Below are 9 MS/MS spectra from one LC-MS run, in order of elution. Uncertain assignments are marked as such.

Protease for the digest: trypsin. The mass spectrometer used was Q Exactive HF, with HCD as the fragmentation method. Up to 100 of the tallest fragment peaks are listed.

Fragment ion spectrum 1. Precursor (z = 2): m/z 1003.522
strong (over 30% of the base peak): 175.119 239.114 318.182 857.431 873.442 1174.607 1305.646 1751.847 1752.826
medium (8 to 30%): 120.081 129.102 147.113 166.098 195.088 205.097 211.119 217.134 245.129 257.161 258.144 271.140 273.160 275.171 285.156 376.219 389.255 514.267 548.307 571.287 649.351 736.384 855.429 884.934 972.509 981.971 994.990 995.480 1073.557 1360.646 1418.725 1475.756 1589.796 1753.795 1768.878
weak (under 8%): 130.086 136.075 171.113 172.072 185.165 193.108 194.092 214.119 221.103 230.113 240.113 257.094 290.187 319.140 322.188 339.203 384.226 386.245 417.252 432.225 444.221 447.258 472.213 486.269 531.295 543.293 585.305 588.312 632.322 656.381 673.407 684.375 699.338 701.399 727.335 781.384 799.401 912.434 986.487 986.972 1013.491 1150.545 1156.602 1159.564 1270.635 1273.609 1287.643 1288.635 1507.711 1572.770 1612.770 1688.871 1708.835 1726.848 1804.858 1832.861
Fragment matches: none
Peptide candidates: unknown

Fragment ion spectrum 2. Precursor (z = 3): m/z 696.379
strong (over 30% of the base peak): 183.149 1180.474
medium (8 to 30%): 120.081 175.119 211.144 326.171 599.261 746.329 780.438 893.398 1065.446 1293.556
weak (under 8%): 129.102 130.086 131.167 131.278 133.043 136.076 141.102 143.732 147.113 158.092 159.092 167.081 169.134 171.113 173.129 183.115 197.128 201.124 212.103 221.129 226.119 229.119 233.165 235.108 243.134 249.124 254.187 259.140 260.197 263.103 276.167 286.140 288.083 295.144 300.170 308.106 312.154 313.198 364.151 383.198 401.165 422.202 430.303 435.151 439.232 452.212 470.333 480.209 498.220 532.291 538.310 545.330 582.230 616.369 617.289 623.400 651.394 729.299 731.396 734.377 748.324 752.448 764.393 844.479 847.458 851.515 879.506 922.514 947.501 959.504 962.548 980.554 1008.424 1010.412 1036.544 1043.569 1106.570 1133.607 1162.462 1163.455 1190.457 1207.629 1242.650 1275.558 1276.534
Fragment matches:
m/z 147.113: y1 +K
m/z 260.197: y2 +L
m/z 430.303: y4 +GI
m/z 545.330: y5 +N[Deamidated]
m/z 616.369: y6 +A
m/z 731.396: y7 +D
m/z 844.479: y8 +I
m/z 959.504: y9 +D
m/z 1106.570: y10 +F
m/z 1207.629: y11 +T
m/z 313.198: b3 +RGV
m/z 538.310: b5 +PQ
m/z 651.394: b6 +I
m/z 780.438: b7 +E
m/z 879.506: b8 +V
m/z 980.554: b9 +T
m/z 1242.650: b11 +FD
m/z 129.102: y1-H2O
m/z 130.086: y1-NH3
m/z 962.548: b9-H2O
m/z 623.400: a6
m/z 752.448: a7
m/z 851.515: a8
m/z 1043.569: precursor(2+)
m/z 120.081: F immonium
Peptide candidates: {"RGVPQIEVTFDIDAN[Deamidated]GILK picked at isotope +1": "very likely"}

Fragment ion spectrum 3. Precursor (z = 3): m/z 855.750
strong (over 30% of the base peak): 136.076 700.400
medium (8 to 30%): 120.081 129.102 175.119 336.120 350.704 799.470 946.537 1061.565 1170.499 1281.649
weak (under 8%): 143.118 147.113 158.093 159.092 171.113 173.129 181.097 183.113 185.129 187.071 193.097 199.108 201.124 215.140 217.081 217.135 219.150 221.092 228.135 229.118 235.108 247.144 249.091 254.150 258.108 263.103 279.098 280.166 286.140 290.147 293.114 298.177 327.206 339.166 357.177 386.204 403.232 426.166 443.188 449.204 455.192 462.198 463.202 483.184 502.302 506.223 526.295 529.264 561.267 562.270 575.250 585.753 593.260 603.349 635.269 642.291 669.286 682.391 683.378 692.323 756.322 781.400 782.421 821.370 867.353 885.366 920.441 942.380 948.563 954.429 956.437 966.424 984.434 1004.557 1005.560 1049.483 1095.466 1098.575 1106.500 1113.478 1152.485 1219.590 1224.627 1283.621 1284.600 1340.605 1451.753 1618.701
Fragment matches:
m/z 175.119: y1 +R
m/z 290.147: y2 +D
m/z 403.232: y3 +L
m/z 502.302: y4 +V
m/z 603.349: y5 +T
m/z 700.400: y6 +P
m/z 350.704: y6(2+)
m/z 799.470: y7 +V
m/z 946.537: y8 +F
m/z 1061.565: y9 +D
m/z 1224.627: y10 +Y
m/z 1281.649: y11 +G
m/z 1451.753: y13 +GI
m/z 217.081: b2 +TD
m/z 593.260: b5 +KTM[Oxidation]
m/z 756.322: b6 +Y
m/z 885.366: b7 +E
m/z 443.188: b7(2+)
m/z 984.434: b8 +V
m/z 1113.478: b9 +E
m/z 1170.499: b10 +G
m/z 585.753: b10(2+)
m/z 642.291: b11(2+) +I
m/z 1340.605: b12 +G
m/z 1618.701: b14 +YD
m/z 158.093: y1-NH3
m/z 386.204: y3-NH3
m/z 682.391: y6-H2O
m/z 683.378: y6-NH3
m/z 529.264: b5-CH4SO
m/z 575.250: b5-H2O
m/z 692.323: b6-CH4SO
m/z 821.370: b7-CH4SO
m/z 867.353: b7-H2O
m/z 920.441: b8-CH4SO
m/z 966.424: b8-H2O
m/z 1049.483: b9-CH4SO
m/z 1095.466: b9-H2O
m/z 1106.500: b10-CH4SO
m/z 1152.485: b10-H2O
m/z 1219.590: b11-CH4SO
m/z 956.437: a8
m/z 143.118: internal-GI-CO
m/z 171.113: internal-GI
m/z 173.129: internal-TV-CO
m/z 181.097: internal-PT-H2O
m/z 183.113: internal-TV-H2O
m/z 187.071: internal-EG
m/z 193.097: internal-GY-CO
m/z 199.108: internal-PT
m/z 201.124: internal-TV
m/z 219.150: internal-FV-CO
m/z 221.092: internal-GY
m/z 228.135: internal-GIG
m/z 229.118: internal-EV
m/z 235.108: internal-DF-CO
m/z 247.144: internal-FV
m/z 249.091: internal-TM[Oxidation]
m/z 263.103: internal-DF
m/z 279.098: internal-YD
m/z 280.166: internal-VPT-H2O
m/z 286.140: internal-VEG
m/z 293.114: internal-YE
m/z 298.177: internal-VPT
m/z 336.120: internal-GYD
m/z 357.177: internal-EGIG
m/z 426.166: internal-YDF
m/z 449.204: internal-IGYD
m/z 120.081: F immonium
m/z 136.076: Y immonium
Peptide candidates: {"TDKTM[Oxidation]YEVEGIGYDFVPTVLDR picked at isotope +1": "near certain"}

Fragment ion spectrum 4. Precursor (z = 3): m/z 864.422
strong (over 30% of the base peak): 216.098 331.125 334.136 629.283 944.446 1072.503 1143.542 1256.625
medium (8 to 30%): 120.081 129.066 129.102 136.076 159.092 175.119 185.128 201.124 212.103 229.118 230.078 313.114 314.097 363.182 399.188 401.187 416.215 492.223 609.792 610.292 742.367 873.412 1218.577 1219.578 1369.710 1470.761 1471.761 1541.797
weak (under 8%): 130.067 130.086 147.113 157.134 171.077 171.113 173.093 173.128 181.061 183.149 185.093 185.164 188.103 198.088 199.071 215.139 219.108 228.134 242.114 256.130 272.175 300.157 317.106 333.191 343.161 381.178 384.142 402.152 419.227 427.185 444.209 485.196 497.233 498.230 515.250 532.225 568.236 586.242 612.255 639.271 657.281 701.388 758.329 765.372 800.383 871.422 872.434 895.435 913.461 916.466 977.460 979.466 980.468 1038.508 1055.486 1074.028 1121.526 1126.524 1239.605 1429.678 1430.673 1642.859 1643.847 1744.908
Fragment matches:
m/z 175.119: y1 +R
m/z 363.182: y3 +GM
m/z 492.223: y4 +E
m/z 629.283: y5 +H
m/z 742.367: y6 +I
m/z 873.412: y7 +M
m/z 944.446: y8 +A
m/z 1072.503: y9 +Q
m/z 1143.542: y10 +A
m/z 1256.625: y11 +L
m/z 1369.710: y12 +L
m/z 1470.761: y13 +T
m/z 1541.797: y14 +A
m/z 216.098: b2 +TN
m/z 331.125: b3 +D
m/z 444.209: b4 +I
m/z 515.250: b5 +A
m/z 612.255: y5-NH3
m/z 1055.486: y9-NH3
m/z 1126.524: y10-NH3
m/z 1239.605: y11-NH3
m/z 198.088: b2-H2O
m/z 199.071: b2-NH3
m/z 313.114: b3-H2O
m/z 314.097: b3-NH3
m/z 427.185: b4-NH3
m/z 497.233: b5-H2O
m/z 188.103: a2
m/z 416.215: a4
m/z 129.066: internal-AG
m/z 157.134: internal-IA-CO
m/z 173.093: internal-TA
m/z 185.128: internal-IA
m/z 201.124: internal-DI-CO
m/z 215.139: internal-TL
m/z 229.118: internal-DI
m/z 230.078: internal-ND
m/z 300.157: internal-DIA
m/z 343.161: internal-NDI
m/z 1471.761: y13 iso1
Peptide candidates: {"TNDIAGDGTTTATLLAQAMIHEGMR picked at isotope +3": "near certain"}

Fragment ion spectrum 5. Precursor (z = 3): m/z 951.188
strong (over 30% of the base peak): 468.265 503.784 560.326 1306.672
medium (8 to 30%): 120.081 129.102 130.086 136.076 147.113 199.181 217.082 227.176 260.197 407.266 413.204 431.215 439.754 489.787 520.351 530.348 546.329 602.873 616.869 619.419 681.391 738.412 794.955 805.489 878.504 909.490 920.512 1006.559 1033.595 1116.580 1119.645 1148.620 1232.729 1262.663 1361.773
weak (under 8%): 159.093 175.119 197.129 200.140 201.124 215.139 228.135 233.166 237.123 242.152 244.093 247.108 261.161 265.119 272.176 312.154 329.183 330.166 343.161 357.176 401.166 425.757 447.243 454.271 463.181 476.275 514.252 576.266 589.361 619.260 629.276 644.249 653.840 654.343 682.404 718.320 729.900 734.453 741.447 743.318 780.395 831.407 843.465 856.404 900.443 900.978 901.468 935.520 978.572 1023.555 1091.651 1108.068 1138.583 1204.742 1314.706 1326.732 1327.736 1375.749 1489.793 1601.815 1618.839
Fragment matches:
m/z 147.113: y1 +K
m/z 260.197: y2 +I
m/z 407.266: y3 +F
m/z 520.351: y4 +I
m/z 619.419: y5 +V
m/z 734.453: y6 +D
m/z 805.489: y7 +A
m/z 920.512: y8 +D
m/z 1033.595: y9 +L
m/z 1148.620: y10 +D
m/z 1262.663: y11 +N
m/z 1375.749: y12 +L
m/z 1489.793: y13 +N
m/z 1618.839: y14 +E
m/z 227.176: b2 +LL
m/z 530.348: b4 +FR
m/z 741.447: b7 +PGG
m/z 878.504: b8 +H
m/z 439.754: b8(2+)
m/z 935.520: b9 +G
m/z 468.265: b9(2+)
m/z 1006.559: b10 +A
m/z 503.784: b10(2+)
m/z 1119.645: b11 +L
m/z 560.326: b11(2+)
m/z 1232.729: b12 +I
m/z 616.869: b12(2+)
m/z 1361.773: b13 +E
m/z 681.391: b13(2+)
m/z 738.412: b14(2+) +N
m/z 794.955: b15(2+) +L
m/z 909.490: b17(2+) +ND
m/z 1116.580: b21(2+)
m/z 129.102: y1-H2O
m/z 130.086: y1-NH3
m/z 1601.815: y14-NH3
m/z 729.900: b14-NH3(2+)
m/z 843.465: b16-NH3(2+)
m/z 900.978: b17-NH3(2+)
m/z 1108.068: b21-NH3(2+)
m/z 199.181: a2
m/z 978.572: a10
m/z 1091.651: a11
m/z 1204.742: a12
m/z 200.140: internal-NL-CO
m/z 228.135: internal-NL
m/z 233.166: internal-LF-CO
m/z 242.152: internal-GAL
m/z 244.093: internal-EN
m/z 261.161: internal-LF
m/z 343.161: internal-LND
m/z 357.176: internal-IEN
m/z 401.166: internal-DADV
m/z 120.081: F immonium
Peptide candidates: {"LLFRPGGHGALIENLNDLDADVIFIK picked at isotope +1": "near certain"}

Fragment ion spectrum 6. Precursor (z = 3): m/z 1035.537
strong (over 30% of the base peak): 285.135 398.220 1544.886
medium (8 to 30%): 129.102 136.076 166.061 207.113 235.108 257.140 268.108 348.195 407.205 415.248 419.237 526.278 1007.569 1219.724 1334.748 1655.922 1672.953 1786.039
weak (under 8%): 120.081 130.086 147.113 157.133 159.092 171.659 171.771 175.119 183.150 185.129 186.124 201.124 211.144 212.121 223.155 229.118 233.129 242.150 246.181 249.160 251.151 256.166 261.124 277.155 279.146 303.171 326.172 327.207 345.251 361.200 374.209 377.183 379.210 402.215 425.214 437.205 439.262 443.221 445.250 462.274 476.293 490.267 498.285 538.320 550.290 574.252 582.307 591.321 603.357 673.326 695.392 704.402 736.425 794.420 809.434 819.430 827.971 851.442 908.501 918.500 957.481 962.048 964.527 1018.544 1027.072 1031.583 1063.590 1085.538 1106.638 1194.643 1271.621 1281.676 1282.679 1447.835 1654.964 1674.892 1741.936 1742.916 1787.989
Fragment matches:
m/z 147.113: y1 +K
m/z 246.181: y2 +V
m/z 345.251: y3 +V
m/z 476.293: y4 +M
m/z 591.321: y5 +D
m/z 704.402: y6 +L
m/z 819.430: y7 +D
m/z 918.500: y8 +V
m/z 1031.583: y9 +L
m/z 1194.643: y10 +Y
m/z 1281.676: y11 +S
m/z 1741.936: y15
m/z 235.108: b2 +AY
m/z 348.195: b3 +L
m/z 419.237: b4 +A
m/z 490.267: b5 +A
m/z 603.357: b6 +L
m/z 129.102: y1-H2O
m/z 130.086: y1-NH3
m/z 207.113: a2
m/z 462.274: a5
m/z 136.076: Y immonium
m/z 1282.679: y11 iso1
Peptide candidates: {"AYLAALETLDN[Deamidated]GKPYSISYLVDLDMVVK picked at isotope +2": "very likely"}

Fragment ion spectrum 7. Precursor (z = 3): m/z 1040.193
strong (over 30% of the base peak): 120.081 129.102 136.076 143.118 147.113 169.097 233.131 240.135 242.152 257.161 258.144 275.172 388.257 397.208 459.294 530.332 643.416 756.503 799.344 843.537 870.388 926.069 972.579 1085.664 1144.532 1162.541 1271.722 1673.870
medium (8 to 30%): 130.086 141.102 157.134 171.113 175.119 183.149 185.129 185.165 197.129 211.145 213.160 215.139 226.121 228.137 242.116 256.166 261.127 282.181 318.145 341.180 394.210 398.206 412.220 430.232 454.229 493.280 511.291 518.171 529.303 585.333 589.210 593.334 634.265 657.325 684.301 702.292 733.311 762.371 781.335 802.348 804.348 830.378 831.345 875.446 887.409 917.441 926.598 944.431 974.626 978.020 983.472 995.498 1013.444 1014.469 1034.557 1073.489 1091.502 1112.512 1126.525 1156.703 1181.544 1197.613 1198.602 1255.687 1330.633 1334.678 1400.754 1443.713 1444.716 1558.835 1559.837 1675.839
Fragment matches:
m/z 147.113: y1 +K
m/z 275.172: y2 +Q
m/z 388.257: y3 +I
m/z 459.294: y4 +A
m/z 530.332: y5 +A
m/z 643.416: y6 +L
m/z 756.503: y7 +I
m/z 843.537: y8 +S
m/z 972.579: y9 +E
m/z 1085.664: y10 +L
m/z 1156.703: y11 +A
m/z 1271.722: y12 +D
m/z 1400.754: y13 +E
m/z 1558.835: y15 +GT
m/z 1673.870: y16 +N[Deamidated]
m/z 978.020: y19(2+) +PAL
m/z 171.113: b2 +GL
m/z 258.144: b3 +S
m/z 430.232: b5 +TA
m/z 529.303: b6 +V
m/z 830.378: b9 +GDE
m/z 887.409: b10 +G
m/z 944.431: b11 +G
m/z 1091.502: b12 +F
m/z 1162.541: b13 +A
m/z 1330.633: b15 +PA
m/z 1443.713: b16 +L
m/z 129.102: y1-H2O
m/z 130.086: y1-NH3
m/z 257.161: y2-H2O
m/z 240.135: b3-H2O
m/z 341.180: b4-H2O
m/z 412.220: b5-H2O
m/z 511.291: b6-H2O
m/z 1073.489: b12-H2O
m/z 1144.532: b13-H2O
m/z 143.118: a2
m/z 141.102: internal-AP-CO
m/z 157.134: internal-AL-CO
m/z 169.097: internal-AP
m/z 185.129: internal-AL
m/z 228.137: internal-AVG
m/z 242.152: internal-IQ
m/z 256.166: internal-LAA
m/z 282.181: internal-PAL
m/z 397.208: internal-PALN[Deamidated]
m/z 454.229: internal-PALN[Deamidated]G
m/z 120.081: F immonium
m/z 1444.716: b16 iso1
m/z 1559.837: y15 iso1
Peptide candidates: {"GLSTAVGDEGGFAPALN[Deamidated]GTEDALESILAAIQK picked at isotope +2": "very likely"}

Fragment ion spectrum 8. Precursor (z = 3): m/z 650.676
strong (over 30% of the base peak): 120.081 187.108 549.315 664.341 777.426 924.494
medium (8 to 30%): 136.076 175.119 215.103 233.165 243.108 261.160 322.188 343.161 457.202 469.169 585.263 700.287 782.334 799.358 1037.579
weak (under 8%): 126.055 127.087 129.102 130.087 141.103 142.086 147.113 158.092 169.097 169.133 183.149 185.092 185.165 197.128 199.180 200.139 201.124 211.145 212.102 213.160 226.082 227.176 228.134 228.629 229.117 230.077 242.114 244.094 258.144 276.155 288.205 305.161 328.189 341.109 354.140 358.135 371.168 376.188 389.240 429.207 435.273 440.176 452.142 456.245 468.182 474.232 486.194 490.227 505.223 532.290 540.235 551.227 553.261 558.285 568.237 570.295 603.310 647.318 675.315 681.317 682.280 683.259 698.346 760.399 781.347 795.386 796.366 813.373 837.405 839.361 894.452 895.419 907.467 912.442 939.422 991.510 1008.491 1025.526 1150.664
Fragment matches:
m/z 175.119: y1 +R
m/z 322.188: y2 +F
m/z 435.273: y3 +I
m/z 549.315: y4 +N
m/z 664.341: y5 +D
m/z 777.426: y6 +I
m/z 924.494: y7 +F
m/z 1037.579: y8 +L
m/z 1150.664: y9 +L
m/z 215.103: b2 +DV
m/z 343.161: b3 +Q
m/z 457.202: b4 +N
m/z 585.263: b5 +Q
m/z 700.287: b6 +D
m/z 799.358: b7 +V
m/z 912.442: b8 +L
m/z 1025.526: b9 +L
m/z 158.092: y1-NH3
m/z 305.161: y2-NH3
m/z 532.290: y4-NH3
m/z 647.318: y5-NH3
m/z 760.399: y6-NH3
m/z 907.467: y7-NH3
m/z 440.176: b4-NH3
m/z 568.237: b5-NH3
m/z 682.280: b6-H2O
m/z 683.259: b6-NH3
m/z 781.347: b7-H2O
m/z 782.334: b7-NH3
m/z 895.419: b8-NH3
m/z 1008.491: b9-NH3
m/z 187.108: a2
m/z 429.207: a4
m/z 185.165: internal-VL-CO
m/z 199.180: internal-LL-CO
m/z 200.139: internal-VQ-CO
m/z 201.124: internal-ID-CO
m/z 213.160: internal-VL
m/z 227.176: internal-LL
m/z 228.134: internal-VQ
m/z 229.117: internal-ID
m/z 230.077: internal-DN
m/z 233.165: internal-LF-CO
m/z 243.108: internal-QN
m/z 244.094: internal-QD
m/z 261.160: internal-LF
m/z 328.189: internal-DVL
m/z 358.135: internal-NQD
m/z 371.168: internal-QNQ
m/z 376.188: internal-FID
m/z 456.245: internal-QDVL
m/z 486.194: internal-QNQD
m/z 490.227: internal-FIDN
m/z 120.081: F immonium
Peptide candidates: {"DVQNQDVLLFIDNIFR picked at isotope +1": "near certain"}

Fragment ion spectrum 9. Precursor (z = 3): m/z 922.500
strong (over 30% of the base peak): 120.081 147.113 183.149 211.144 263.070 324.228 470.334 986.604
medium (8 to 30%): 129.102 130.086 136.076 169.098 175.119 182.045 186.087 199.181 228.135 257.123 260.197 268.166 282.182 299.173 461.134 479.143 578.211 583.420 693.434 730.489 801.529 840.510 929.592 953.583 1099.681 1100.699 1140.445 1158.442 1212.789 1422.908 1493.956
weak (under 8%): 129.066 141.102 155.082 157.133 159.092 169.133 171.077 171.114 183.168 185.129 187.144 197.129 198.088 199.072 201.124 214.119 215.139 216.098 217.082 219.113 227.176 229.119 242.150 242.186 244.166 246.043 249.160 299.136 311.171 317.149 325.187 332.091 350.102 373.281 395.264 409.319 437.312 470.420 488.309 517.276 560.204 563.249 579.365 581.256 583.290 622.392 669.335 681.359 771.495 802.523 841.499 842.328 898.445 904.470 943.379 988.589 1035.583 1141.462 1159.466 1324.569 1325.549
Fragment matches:
m/z 147.113: y1 +K
m/z 260.197: y2 +L
m/z 373.281: y3 +L
m/z 187.144: y3(2+)
m/z 470.334: y4 +P
m/z 583.420: y5 +L
m/z 730.489: y6 +F
m/z 801.529: y7 +A
m/z 929.592: y8 +Q
m/z 986.604: y9 +G
m/z 1099.681: y10 +L
m/z 1212.789: y11 +L
m/z 1422.908: y13 +PL
m/z 1493.956: y14 +A
m/z 263.070: b2 +DM[Oxidation]
m/z 350.102: b3 +S
m/z 479.143: b4 +E
m/z 578.211: b5 +V
m/z 842.328: b7 +YT
m/z 943.379: b8 +T
m/z 1158.442: b10 +NT
m/z 129.102: y1-H2O
m/z 130.086: y1-NH3
m/z 242.186: y2-H2O
m/z 953.583: y18-NH3(2+)
m/z 199.072: b2-CH4SO
m/z 332.091: b3-H2O
m/z 461.134: b4-H2O
m/z 560.204: b5-H2O
m/z 1140.445: b10-H2O
m/z 1324.569: b12-H2O
m/z 1325.549: b12-NH3
m/z 141.102: internal-AP-CO
m/z 157.133: internal-IA-CO
m/z 169.098: internal-AP
m/z 171.114: internal-LG
m/z 183.149: internal-PL-CO
m/z 185.129: internal-IA
m/z 186.087: internal-GQ
m/z 197.129: internal-TI-H2O
m/z 198.088: internal-TN-H2O
m/z 199.181: internal-LL-CO
m/z 201.124: internal-EV-CO
m/z 211.144: internal-PL
m/z 215.139: internal-TI
m/z 216.098: internal-TN
m/z 217.082: internal-SE
m/z 219.113: internal-AF
m/z 227.176: internal-LL
m/z 229.119: internal-EV
m/z 257.123: internal-GQA
m/z 282.182: internal-IAP
m/z 299.136: internal-TTN-H2O
m/z 299.173: internal-LGQ
m/z 317.149: internal-TTN
m/z 324.228: internal-PLL
m/z 395.264: internal-IAPL
m/z 437.312: internal-PLLL
m/z 622.392: internal-PLLLGQ
m/z 120.081: F immonium
m/z 136.076: Y immonium
Peptide candidates: {"DM[Oxidation]SEVYTTNTIAPLLLGQAFLPLLK picked at isotope +1": "near certain"}